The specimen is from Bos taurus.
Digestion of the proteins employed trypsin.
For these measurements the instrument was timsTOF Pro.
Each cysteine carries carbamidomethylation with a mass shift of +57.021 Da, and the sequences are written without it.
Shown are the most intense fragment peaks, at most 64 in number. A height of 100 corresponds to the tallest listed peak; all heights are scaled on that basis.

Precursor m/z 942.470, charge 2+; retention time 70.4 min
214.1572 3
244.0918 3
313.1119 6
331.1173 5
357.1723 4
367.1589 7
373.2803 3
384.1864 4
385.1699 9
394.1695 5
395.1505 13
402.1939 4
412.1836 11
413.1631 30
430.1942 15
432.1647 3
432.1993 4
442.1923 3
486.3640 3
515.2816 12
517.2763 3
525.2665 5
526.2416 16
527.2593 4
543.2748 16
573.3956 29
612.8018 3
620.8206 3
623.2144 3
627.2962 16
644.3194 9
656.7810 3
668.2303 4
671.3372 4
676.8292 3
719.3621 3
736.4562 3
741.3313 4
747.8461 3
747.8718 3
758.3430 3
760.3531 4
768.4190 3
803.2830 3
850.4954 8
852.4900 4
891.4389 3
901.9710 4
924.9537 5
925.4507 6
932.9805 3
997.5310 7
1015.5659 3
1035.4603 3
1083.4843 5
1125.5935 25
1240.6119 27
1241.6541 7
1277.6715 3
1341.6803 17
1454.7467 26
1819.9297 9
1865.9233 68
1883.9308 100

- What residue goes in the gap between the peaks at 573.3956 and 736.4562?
  It works out to 163.0606, which fits tyrosine (Y) (residue mass 163.0633).

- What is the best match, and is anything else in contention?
  QDSVITDQM(ox)NYSLLLK 0.99

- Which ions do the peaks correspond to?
  y3 = 373.2803, y4 = 486.3640, y5 = 573.3956, y6 = 736.4562, y7 = 850.4954, y8 = 997.5310, y9 = 1125.5935, y10 = 1240.6119, y10²⁺ = 620.8206, y11 = 1341.6803, y11²⁺ = 671.3372, y12 = 1454.7467, b2 = 244.0918, b4 = 430.1942, b5 = 543.2748, b6 = 644.3194, y11-CH4SO = 1277.6715, y12-NH3²⁺ = 719.3621, y13-H2O²⁺ = 768.4190, b3-H2O = 313.1119, b4-H2O = 412.1836, b4-NH3 = 413.1631, b5-H2O = 525.2665, b5-NH3 = 526.2416, b6-NH3 = 627.2962, b7-H2O = 741.3313, a4 = 402.1939, a5 = 515.2816, precursor = 1883.9308

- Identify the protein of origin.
  Glutamate--cysteine ligase (GCLC, A0A3Q1MN33), residues 596 to 611.

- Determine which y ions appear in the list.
  y3, y4, y5, y6, y7, y8, y9, y10, y11 and y12.

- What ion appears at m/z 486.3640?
  The peak at m/z 486.3640 comes from y4, that is, the last 4 residues (LLLK), charge 1+.